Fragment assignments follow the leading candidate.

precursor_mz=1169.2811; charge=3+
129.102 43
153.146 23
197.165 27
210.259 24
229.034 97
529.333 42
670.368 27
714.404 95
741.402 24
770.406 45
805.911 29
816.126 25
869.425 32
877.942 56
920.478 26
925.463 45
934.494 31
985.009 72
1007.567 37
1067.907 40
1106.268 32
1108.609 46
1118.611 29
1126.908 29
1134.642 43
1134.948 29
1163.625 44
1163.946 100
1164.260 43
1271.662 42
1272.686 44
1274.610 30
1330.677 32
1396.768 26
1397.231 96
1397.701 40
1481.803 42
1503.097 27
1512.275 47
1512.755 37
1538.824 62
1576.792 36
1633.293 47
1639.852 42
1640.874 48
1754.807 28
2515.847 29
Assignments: y7 = 714.404, y9 +HR = 1007.567, y10 +T = 1108.609, y11 +Y = 1271.662, y13 +PL = 1481.803, y13²⁺ = 741.402, y14 +G = 1538.824, y15 +T = 1639.852, b6 = 670.368, b17-NH3²⁺ = 925.463, prec-NH3³⁺ = 1163.625
What it could be:
* KLLEGEETRFSTFAGSITGPLYTHRPPITISS [very likely]
PTMs: none
Elemental formula: C158H249N41O49
Monoisotopic mass: 3504.8253 Da
Matched intensity: 25%
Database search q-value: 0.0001
Protein's organism: Homo sapiens
Precursor neutral mass: 3504.821 Da

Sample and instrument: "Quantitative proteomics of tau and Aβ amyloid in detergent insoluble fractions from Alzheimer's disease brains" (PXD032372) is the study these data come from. In terms of species, the sample is from Homo sapiens. Recorded for this sample: material: frontal cortex; clinical group: Alzheimer's disease. Cleaved with Lys-N. Acquisition details: instrument Orbitrap Eclipse, fragmentation HCD.